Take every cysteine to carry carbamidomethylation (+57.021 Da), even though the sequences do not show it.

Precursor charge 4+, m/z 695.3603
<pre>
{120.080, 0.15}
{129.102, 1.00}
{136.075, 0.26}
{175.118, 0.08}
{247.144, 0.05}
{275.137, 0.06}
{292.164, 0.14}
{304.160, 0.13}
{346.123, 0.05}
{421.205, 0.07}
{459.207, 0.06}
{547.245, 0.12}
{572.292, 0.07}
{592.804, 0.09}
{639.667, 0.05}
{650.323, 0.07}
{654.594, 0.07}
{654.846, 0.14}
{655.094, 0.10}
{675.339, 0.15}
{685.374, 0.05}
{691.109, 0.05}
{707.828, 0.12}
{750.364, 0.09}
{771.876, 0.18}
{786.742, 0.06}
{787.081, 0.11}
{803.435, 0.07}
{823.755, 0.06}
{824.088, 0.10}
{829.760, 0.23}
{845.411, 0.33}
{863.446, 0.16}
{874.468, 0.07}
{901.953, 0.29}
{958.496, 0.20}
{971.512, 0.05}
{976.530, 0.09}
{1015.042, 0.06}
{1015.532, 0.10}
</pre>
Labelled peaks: 120.08 [immonium F], 136.08 [immonium Y], 175.12 [y1], 275.14 [b2-NH3], 292.16 [b2], 304.16 [y2], 346.12 [int. ETD], 421.21 [b3], 459.21 [int. ETDL], 547.25 [y4], 592.80 [y9++], 650.32 [y10++], 654.59 [y21++++], 654.85 [y21++++ iso1], 655.09 [y21++++ iso2], 675.34 [y5], 691.11 [p-NH3++++], 707.83 [y11++], 750.36 [b6], 771.88 [y12++], 786.74 [y19+++], 787.08 [y19+++ iso1], 803.44 [y6], 829.76 [y20+++], 845.41 [y13++], 863.45 [b7], 874.47 [y7], 901.95 [y14++], 958.50 [y15++], 976.53 [b8], 1015.04 [y16++]
Match: YKETDLLILFKDDYFAKKNEER
Assignment confidence: near certain, 99%
Mods: none
Molecular formula: C128H196N30O39
Explained intensity: 71%
Bond coverage: 17 of 21
Stretches of unproven order: T4-L6, Y14-F15, N19-E20

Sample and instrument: The material is from Homo sapiens. The sample: extract: whole proteome; method: triplex SILAC (light/medium/heavy), basic reversed-phase fractionation, Q Exactive; silac mix: light lenalidomide 1 uM, medium lenalidomide 10 uM, heavy DMSO; fraction: 21. Protease for the digest: trypsin. The experiment used HCD for fragmentation.